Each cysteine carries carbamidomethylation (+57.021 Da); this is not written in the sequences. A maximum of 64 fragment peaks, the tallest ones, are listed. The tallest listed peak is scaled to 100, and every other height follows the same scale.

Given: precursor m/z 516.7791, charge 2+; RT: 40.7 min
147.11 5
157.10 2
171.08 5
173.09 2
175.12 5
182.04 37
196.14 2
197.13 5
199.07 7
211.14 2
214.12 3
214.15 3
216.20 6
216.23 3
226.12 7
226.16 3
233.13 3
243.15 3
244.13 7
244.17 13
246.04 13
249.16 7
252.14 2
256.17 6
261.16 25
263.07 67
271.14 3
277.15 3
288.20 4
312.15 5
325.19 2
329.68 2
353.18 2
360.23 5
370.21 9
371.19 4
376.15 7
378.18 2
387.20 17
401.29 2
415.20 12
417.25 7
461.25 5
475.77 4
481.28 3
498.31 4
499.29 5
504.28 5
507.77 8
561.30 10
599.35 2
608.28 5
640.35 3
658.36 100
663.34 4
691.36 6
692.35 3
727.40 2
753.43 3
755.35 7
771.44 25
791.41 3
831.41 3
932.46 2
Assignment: QLQM[+15.9949]DIIR
Estimated confidence: fairly high, 90%
Next best: none in contention
PTMs: oxidation on M4 | Precursor mass error: +0.3 ppm | Intensity explained: 13% | Bonds covered: 5 of 7
Peak labels: 175.12 is y1 | 288.20 is y2 | 401.29 is y3 | 663.34 is y5 | 791.41 is y6 | 370.21 is b3 | 498.31 is y4-H2O | 499.29 is y4-NH3 | 599.35 is y5-CH4SO | 387.20 is y6-H2O²⁺ | 353.18 is b3-NH3 | 214.15 is a2 | 507.77 is parent-H2O²⁺
Apparently also in the isolation window: DM[+15.9949]LPGPYPK (2+, m/z 517.25): 147.11 is y1 | 244.17 is y2 | 263.07 is b2 | 376.15 is b3 | 504.28 is y4 | 561.30 is y5 | 658.36 is y6 | 771.44 is y7

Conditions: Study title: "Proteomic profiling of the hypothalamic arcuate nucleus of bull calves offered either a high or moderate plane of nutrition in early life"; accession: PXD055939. In terms of species, the sample is from Bos taurus. Sample conditions: material: hypothalamic arcuate nucleus. Proteins were digested with trypsin. How were the spectra acquired? On Q Exactive HF, using HCD.